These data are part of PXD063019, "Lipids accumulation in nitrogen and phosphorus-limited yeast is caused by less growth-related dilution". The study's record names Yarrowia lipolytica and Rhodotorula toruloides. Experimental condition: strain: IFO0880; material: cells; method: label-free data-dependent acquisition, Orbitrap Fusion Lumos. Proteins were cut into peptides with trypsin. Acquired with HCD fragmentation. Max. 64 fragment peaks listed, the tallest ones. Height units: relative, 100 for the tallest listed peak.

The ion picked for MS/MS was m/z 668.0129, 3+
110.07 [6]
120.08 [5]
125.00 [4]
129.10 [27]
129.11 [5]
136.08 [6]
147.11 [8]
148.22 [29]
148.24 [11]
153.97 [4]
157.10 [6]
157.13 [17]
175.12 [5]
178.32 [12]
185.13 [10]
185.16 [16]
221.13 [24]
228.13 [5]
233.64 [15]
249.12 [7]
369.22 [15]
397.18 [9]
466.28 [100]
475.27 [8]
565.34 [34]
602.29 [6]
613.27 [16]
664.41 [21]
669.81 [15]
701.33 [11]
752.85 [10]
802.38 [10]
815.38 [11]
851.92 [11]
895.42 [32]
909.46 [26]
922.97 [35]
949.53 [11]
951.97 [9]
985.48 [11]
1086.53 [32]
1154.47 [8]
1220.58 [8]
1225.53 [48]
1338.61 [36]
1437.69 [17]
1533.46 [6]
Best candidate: ALGSSALHEDDEIVVPPPR (confidence 90%)
Precursor error: +0.1 ppm; Backbone bonds with an ion: 7 of 18; Measured neutral mass: 2001.017 Da; Order taken from the database: A1-L2, G3-E12
Ion assignments: 466.28 -> y4, 1225.53 -> b12, 1338.61 -> b13, 565.34 -> y5, 909.46 -> y17^2+, 664.41 -> y6, 157.13 -> a2, 1437.69 -> b14, 613.27 -> b12^2+, 369.22 -> y3, 233.64 -> y4^2+, 669.81 -> b13^2+, 185.13 -> b2, 110.07 -> immonium H, 175.12 -> y1